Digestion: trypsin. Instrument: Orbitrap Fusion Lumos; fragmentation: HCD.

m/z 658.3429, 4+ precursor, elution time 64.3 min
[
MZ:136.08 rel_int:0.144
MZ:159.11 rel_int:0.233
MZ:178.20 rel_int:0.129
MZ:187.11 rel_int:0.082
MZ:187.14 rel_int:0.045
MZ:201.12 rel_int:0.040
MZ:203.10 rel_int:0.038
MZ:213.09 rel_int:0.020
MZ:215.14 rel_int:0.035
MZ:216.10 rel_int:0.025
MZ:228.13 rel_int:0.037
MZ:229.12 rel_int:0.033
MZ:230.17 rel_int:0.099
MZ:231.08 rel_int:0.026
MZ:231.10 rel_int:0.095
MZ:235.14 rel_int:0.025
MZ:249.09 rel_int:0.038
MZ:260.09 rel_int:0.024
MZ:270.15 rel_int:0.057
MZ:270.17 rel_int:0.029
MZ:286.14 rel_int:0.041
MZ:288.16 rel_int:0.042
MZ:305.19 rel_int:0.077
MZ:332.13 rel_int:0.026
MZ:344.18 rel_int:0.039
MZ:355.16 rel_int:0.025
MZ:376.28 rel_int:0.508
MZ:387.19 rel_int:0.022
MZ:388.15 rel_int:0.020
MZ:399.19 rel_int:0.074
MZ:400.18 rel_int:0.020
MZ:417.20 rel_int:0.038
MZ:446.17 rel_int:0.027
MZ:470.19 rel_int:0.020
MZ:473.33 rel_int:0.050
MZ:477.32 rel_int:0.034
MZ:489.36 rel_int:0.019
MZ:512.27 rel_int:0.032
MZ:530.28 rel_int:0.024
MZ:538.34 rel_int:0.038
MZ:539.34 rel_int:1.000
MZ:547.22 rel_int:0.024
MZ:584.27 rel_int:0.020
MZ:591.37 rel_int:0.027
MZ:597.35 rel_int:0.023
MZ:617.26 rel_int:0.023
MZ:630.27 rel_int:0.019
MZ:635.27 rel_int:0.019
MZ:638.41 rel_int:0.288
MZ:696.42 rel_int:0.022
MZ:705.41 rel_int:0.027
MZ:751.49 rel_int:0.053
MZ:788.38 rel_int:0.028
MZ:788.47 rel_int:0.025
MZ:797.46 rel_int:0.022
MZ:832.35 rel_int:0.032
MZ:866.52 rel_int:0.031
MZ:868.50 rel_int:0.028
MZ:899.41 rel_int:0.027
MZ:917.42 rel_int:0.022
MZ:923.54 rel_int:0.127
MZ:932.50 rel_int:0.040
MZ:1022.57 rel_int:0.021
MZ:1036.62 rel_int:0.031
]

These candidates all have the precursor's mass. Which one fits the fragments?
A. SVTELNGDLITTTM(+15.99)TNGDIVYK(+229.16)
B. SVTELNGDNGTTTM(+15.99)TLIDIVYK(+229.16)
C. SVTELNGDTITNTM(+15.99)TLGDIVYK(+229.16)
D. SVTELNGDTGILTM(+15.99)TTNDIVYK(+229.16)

It's C: SVTELNGDTITNTM(+15.99)TLGDIVYK(+229.16). Matching the b and y ions to the spectrum gives 11 for A, 10 for B, 13 for C and 11 for D.

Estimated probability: 99%
Matched peaks: 136.08 imm Y, 159.11 a2, 187.11 b2, 187.14 TI-CO internal, 201.12 VT internal, 203.10 TE-CO internal, 213.09 TE-H2O internal, 215.14 TI internal, 216.10 TN internal, 228.13 LN internal, 229.12 DI internal, 230.17 cleaved tag, 231.08 TM(+15.99)-H2O internal, 231.10 TE internal, 249.09 TM(+15.99) internal, 270.15 b3-H2O, 270.17 y2++, 286.14 LGD internal, 288.16 b3, 344.18 TEL internal, 376.28 y1, 387.19 GDTI internal, 388.15 NGDT internal, 399.19 b4-H2O, 400.18 LNGD internal, 417.20 b4, 512.27 b5-H2O, 530.28 b5, 539.34 y2, 638.41 y3, 751.49 y4, 866.52 y5, 899.41 b9-H2O, 917.42 b9, 923.54 y6, 1036.62 y7